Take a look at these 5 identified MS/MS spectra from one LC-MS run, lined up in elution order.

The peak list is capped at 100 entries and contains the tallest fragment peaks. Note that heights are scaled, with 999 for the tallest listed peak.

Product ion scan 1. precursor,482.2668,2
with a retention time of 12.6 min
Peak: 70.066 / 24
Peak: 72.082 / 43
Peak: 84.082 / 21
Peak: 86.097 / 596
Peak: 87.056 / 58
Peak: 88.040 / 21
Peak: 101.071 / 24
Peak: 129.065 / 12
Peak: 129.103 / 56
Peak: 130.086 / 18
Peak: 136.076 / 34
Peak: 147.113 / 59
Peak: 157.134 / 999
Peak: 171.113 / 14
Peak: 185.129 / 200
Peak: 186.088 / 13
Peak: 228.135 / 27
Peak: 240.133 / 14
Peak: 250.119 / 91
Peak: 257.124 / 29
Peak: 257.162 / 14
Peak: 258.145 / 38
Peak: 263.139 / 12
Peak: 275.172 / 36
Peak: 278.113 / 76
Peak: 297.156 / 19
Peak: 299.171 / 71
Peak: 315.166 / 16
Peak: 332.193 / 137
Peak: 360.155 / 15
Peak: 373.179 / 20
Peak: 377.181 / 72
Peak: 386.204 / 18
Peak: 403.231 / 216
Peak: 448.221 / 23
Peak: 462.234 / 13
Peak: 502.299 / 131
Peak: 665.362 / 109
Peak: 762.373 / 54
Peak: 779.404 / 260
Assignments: 157.13 a2; 86.10 immonium L/I; 779.40 y7; 403.23 y4; 185.13 b2; 332.19 y3; 502.30 y5; 665.36 y6; 250.12 int. NY-CO; 278.11 int. NY; 377.18 int. NYV; 299.17 b3; 147.11 y1; 87.06 immonium N; 129.10 y1-H2O; 762.37 y7-NH3; 72.08 immonium V; 258.15 y2-NH3; 275.17 y2; 136.08 immonium Y; 257.12 int. AGQ; 228.14 int. IN; 101.07 immonium Q; 448.22 int. NYVA; 84.08 immonium K-NH3; 386.20 y4-NH3; 130.09 y1-NH3; 315.17 y3-NH3; 257.16 y2-H2O; 171.11 int. VA; 186.09 int. GQ; 462.23 b4; 263.14 int. YV; 129.07 int. AG
Best candidate: AINYVAGQK
Assignment confidence: 0.99
PTMs: none; Protein: MotA/TolQ/ExbB proton channel family protein (MXAN_6862, Q1CX94)

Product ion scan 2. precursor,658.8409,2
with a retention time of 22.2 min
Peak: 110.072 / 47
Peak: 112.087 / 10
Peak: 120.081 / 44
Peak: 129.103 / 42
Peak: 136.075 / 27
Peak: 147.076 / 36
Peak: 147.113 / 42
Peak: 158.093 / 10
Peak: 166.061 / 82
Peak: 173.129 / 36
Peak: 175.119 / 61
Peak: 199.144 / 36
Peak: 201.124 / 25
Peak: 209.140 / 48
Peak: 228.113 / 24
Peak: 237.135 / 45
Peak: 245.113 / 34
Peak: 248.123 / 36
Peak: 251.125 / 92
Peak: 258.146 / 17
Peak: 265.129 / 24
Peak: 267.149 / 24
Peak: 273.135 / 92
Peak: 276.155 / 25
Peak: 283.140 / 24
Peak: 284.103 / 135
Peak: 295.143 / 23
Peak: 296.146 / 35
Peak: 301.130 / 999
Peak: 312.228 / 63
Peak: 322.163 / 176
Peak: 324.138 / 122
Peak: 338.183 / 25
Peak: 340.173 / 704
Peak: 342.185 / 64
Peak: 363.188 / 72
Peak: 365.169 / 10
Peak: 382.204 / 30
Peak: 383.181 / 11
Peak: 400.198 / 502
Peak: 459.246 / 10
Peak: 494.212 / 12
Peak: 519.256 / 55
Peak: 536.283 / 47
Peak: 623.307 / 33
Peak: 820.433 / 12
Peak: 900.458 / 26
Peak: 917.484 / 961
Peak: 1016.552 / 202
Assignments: 301.13 b2; 917.48 y8; 400.20 b3; 1016.55 y9; 273.14 a2; 175.12 y1; 519.26 y4-NH3; 209.14 int. HV-CO; 536.28 y4; 110.07 immonium H; 237.14 int. HV; 136.08 immonium Y; 900.46 y8-NH3; 283.14 int. PAN; 820.43 y7; 459.25 y8 2+; 112.09 immonium R-NH3; 158.09 y1-NH3
Best candidate: YHVPANVPYTR
Assignment confidence: 0.99
PTMs: none; Protein: Peptidyl-dipeptidase A (MXAN_3581, Q1D6F2)

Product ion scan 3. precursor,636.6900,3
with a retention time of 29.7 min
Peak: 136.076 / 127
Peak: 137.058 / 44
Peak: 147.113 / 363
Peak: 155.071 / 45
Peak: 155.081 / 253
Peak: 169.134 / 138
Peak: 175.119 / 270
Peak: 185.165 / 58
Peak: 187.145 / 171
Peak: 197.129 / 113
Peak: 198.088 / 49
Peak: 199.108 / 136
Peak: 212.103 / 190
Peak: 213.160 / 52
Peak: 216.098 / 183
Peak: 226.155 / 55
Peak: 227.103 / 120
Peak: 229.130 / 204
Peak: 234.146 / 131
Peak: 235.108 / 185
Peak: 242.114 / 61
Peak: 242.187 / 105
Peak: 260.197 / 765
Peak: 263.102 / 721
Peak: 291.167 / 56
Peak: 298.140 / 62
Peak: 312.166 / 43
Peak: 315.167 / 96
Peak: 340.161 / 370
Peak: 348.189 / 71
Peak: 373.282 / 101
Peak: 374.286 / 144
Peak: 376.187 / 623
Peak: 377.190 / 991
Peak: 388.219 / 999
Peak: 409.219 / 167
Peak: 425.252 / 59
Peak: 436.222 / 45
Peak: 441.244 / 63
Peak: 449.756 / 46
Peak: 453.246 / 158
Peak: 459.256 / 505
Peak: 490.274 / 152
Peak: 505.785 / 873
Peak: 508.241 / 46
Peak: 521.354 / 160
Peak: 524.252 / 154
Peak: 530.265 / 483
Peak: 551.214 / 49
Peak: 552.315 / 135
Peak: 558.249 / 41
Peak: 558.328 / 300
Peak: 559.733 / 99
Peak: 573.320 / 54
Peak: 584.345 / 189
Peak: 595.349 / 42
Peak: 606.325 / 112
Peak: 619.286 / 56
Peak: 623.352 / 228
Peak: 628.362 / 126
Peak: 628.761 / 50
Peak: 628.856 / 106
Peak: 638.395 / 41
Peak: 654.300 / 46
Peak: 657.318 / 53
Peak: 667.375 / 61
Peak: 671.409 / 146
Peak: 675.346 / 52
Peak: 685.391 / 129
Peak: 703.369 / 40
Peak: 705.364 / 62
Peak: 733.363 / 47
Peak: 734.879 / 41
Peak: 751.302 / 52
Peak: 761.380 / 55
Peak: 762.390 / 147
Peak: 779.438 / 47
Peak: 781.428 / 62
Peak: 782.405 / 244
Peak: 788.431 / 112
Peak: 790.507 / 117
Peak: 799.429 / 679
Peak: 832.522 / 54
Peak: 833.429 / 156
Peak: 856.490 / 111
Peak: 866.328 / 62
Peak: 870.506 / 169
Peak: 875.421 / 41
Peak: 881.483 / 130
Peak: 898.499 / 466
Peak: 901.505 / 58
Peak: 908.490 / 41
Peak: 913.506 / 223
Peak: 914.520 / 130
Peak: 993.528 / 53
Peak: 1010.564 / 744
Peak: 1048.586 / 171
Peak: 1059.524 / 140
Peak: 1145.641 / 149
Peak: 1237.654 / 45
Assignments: 388.22 y4; 505.79 y11 2+; 1010.56 y11; 799.43 b8; 459.26 y5; 898.50 b9; 340.16 int. PGGQ; 147.11 y1; 558.33 y6; 782.41 b8-NH3; 913.51 y10; 212.10 int. PGG; 584.35 b6; 870.51 a9; 453.25 int. PGGQL; 671.41 y7; 552.32 int. PGGQLV; 234.15 y2; 881.48 b19 2+; 685.39 b7; 856.49 y9; 242.19 b2; 315.17 int. VTN; 441.24 y5-H2O; 781.43 b8-H2O; 242.11 int. PGS; 667.38 b7-H2O; 291.17 y3; 993.53 y11-NH3; 449.76 b9 2+; 1237.65 b13
Best candidate: KLGEGVTNVPGGQLVAPGSK
Assignment confidence: 0.99
PTMs: none; Protein: Adventurous gliding motility protein AglU (aglU, Q1D806)

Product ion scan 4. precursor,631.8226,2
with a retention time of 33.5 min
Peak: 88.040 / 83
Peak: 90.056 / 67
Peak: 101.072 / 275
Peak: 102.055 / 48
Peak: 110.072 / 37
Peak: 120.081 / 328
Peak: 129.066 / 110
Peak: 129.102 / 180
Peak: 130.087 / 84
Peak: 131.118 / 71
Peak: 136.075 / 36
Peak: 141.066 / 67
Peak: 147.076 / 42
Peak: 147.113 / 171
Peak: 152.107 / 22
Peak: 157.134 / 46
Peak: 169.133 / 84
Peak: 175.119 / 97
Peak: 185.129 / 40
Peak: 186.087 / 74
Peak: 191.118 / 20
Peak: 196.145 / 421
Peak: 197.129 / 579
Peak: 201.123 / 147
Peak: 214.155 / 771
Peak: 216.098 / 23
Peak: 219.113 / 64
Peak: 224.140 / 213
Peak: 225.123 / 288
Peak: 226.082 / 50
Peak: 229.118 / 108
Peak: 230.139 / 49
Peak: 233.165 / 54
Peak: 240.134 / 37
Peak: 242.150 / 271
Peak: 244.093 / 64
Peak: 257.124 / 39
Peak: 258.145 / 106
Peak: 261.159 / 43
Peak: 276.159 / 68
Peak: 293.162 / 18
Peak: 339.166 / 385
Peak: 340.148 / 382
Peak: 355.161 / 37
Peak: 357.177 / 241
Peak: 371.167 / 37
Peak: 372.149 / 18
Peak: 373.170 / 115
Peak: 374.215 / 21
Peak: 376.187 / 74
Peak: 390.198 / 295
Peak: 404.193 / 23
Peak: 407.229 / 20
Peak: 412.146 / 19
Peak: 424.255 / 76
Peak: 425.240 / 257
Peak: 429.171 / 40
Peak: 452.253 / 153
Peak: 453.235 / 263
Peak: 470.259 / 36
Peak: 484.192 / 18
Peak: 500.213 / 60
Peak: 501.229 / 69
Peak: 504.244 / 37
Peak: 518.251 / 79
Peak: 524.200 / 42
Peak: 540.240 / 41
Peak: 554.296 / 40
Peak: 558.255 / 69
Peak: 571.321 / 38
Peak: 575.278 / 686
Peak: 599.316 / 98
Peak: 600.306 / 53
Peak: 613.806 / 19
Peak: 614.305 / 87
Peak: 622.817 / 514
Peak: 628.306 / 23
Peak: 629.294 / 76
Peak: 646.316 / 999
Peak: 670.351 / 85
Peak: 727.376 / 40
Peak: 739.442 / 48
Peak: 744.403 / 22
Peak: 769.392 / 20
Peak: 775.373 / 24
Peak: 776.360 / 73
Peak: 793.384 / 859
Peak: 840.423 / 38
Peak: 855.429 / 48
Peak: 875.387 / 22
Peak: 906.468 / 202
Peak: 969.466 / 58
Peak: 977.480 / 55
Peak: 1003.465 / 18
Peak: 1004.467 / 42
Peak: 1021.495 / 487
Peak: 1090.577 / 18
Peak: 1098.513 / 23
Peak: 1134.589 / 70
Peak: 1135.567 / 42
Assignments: 646.32 y6; 793.38 y7; 214.16 a2; 575.28 y5; 622.82 parent-H2O 2+; 1021.50 y9; 339.17 b3-H2O; 340.15 b3-NH3; 120.08 immonium F; 390.20 y3; 225.12 b2-NH3; 101.07 a1; 242.15 b2; 453.24 b4-NH3; 357.18 b3; 224.14 b2-H2O; 906.47 y8; 129.10 y1-H2O; 147.11 y1; 452.25 b4-H2O; 201.12 int. LD-CO; 373.17 y3-NH3; 129.07 int. AG; 229.12 int. LD; 258.15 y2-H2O; 599.32 b5-H2O; 670.35 b6-H2O; 130.09 y1-NH3; 88.04 immonium D; 629.29 y6-NH3; 186.09 int. GQ; 376.19 int. DLF; 776.36 y7-NH3; 1134.59 y10; 501.23 y4-NH3; 558.26 y5-NH3; 276.16 y2; 219.11 int. FA; 244.09 int. NE; 233.17 int. LF-CO; 600.31 b5-NH3; 226.08 int. NE-H2O; 855.43 b8-H2O; 102.06 immonium E; 261.16 int. LF; 1004.47 y9-NH3; 727.38 b7-H2O; 429.17 int. GQNE; 257.12 int. AGQ; 371.17 int. AGQN; 470.26 b4; 775.37 y7-H2O; 628.31 y6-H2O; 216.10 int. NE-CO; 1098.51 b10-H2O; 404.19 int. FAGQ; 191.12 int. FA-CO; 372.15 int. QNE
Best candidate: QLDLFAGQNEK
Assignment confidence: 0.99
PTMs: none; Protein: Uncharacterized protein (MXAN_1372, Q1DCJ4)

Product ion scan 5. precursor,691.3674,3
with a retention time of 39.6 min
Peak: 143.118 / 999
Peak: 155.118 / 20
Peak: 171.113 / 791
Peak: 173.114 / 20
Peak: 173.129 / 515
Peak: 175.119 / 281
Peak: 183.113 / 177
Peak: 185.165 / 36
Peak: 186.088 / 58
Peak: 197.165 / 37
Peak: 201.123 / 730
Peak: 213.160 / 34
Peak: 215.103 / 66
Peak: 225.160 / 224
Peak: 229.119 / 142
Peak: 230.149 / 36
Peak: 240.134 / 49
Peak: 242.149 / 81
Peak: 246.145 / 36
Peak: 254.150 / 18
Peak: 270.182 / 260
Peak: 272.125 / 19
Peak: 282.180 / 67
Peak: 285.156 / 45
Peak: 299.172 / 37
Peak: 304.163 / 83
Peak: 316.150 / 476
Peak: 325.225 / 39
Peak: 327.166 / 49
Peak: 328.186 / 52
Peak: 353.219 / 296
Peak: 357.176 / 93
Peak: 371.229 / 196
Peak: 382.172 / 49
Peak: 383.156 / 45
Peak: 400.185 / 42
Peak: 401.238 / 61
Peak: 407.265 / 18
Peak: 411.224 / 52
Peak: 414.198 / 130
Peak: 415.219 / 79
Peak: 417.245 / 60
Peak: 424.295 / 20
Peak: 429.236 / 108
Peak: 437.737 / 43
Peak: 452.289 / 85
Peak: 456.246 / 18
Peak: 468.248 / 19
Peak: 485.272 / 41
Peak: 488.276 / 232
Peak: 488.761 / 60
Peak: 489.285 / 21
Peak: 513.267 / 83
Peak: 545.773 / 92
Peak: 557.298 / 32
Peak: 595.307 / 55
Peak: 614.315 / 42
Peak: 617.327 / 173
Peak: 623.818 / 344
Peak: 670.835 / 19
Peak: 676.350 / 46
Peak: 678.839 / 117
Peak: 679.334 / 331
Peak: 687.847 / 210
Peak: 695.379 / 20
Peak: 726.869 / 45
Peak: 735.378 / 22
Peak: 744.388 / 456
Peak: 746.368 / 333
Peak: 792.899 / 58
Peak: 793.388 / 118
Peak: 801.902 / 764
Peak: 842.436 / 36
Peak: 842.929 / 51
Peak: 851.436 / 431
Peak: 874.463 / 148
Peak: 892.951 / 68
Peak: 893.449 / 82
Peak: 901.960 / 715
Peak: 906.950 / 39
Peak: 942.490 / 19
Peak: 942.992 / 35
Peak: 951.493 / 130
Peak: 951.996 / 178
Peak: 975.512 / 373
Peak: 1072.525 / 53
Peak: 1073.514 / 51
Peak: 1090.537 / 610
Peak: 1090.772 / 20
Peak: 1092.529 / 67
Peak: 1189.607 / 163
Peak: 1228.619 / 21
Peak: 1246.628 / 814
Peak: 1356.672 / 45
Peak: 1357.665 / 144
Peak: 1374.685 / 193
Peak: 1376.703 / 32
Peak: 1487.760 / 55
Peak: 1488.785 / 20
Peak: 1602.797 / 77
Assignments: 143.12 a2; 1246.63 y11; 171.11 b2; 801.90 y14 2+; 201.12 int. VT; 901.96 y16 2+; 1090.54 y9; 173.13 int. VT-CO; 316.15 int. TVD; 744.39 y13 2+; 851.44 y15 2+; 975.51 y8; 623.82 y11 2+; 746.37 y6; 679.33 y12-NH3 2+; 353.22 b4-H2O; 175.12 y1; 270.18 b3; 687.85 y12 2+; 371.23 b4; 1374.69 y12; 952.00 y17 2+ M+1; 183.11 int. VT-H2O; 617.33 y5; 1189.61 y10; 874.46 y7; 1357.67 y12-NH3; 229.12 int. DL; 414.20 int. DLQG; 951.49 y17 2+; 793.39 y14-NH3 2+; 678.84 y12-H2O 2+; 429.24 int. TVDL; 357.18 int. DLQ; 545.77 y9 2+; 452.29 b5-H2O; 304.16 y2; 893.45 y16-NH3 2+; 242.15 int. LQ; 415.22 int. VTVD; 1602.80 y14; 892.95 y16-H2O 2+; 215.10 int. VD; 417.25 y3; 186.09 int. QG; 595.31 y10 2+; 1487.76 y13; 1072.53 y9-H2O; 328.19 int. VDL; 1073.51 y9-NH3; 842.93 y15-NH3 2+; 1356.67 y12-H2O; 285.16 int. QGV; 437.74 y7 2+; 400.19 int. QGVD; 299.17 int. LQG; 842.44 y15-H2O 2+; 185.17 int. LV-CO; 230.15 int. TK; 942.99 y17-H2O 2+ M+1; 213.16 int. LV; 735.38 y13-H2O 2+; 1228.62 y11-H2O; 272.13 int. GVD; 942.49 y17-H2O 2+; 456.25 int. VDLQ
Best candidate: GLVTVDLQGVDTKEEALER
Assignment confidence: 0.99
PTMs: none; Protein: Lipoprotein (MXAN_0659, Q1DEJ6)

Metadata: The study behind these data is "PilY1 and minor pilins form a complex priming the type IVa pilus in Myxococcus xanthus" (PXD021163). The material is from Myxococcus xanthus DK 1622. Recorded for this sample: strain: DK1622 derivative. Protease: trypsin. The peptides were measured on Q Exactive.